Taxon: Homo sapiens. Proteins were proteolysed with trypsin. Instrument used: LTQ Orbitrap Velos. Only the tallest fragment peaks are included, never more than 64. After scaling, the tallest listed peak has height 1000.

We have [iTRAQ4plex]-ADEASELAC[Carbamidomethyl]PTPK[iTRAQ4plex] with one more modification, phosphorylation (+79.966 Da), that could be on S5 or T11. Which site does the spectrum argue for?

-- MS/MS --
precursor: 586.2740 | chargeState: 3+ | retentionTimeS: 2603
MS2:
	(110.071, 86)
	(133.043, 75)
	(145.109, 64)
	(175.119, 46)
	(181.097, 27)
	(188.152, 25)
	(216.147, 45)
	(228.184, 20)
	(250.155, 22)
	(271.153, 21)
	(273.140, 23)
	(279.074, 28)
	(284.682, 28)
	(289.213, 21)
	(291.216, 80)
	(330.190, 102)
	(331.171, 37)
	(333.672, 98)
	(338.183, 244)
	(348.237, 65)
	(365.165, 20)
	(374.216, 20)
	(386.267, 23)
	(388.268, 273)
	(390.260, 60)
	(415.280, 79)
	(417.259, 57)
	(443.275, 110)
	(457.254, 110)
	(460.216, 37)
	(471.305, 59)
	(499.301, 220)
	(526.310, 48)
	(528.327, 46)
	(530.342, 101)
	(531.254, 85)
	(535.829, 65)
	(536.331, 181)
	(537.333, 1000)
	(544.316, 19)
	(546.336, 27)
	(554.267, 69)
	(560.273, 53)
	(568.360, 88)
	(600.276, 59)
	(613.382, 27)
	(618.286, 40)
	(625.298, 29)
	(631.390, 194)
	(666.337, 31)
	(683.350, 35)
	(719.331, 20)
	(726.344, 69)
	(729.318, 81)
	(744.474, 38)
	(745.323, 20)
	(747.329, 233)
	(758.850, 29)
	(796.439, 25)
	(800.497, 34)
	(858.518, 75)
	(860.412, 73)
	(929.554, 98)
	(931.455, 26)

Checked against y4 2+ at 333.672, b6 at 747.329 and b7 at 860.412: T11 fits, no fit for S5. The site of modification is T11; the peptide is [iTRAQ4plex]-ADEASELAC[Carbamidomethyl]PT[Phospho]PK[iTRAQ4plex].

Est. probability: 0.99
Explained peaks: 291.216 is y1; 388.268 is y2; 666.337 is y4; 333.672 is y4 2+; 216.147 is b1; 331.171 is b2; 460.216 is b3; 531.254 is b4; 618.286 is b5; 747.329 is b6; 860.412 is b7; 931.455 is b8; 471.305 is y3-H3PO4; 568.360 is y4-H3PO4; 284.682 is y4-H3PO4 2+; 600.276 is b5-H2O; 729.318 is b6-H2O; 188.152 is a1; 719.331 is a6; 133.043 is C(cam) immonium; 145.109 is tag ion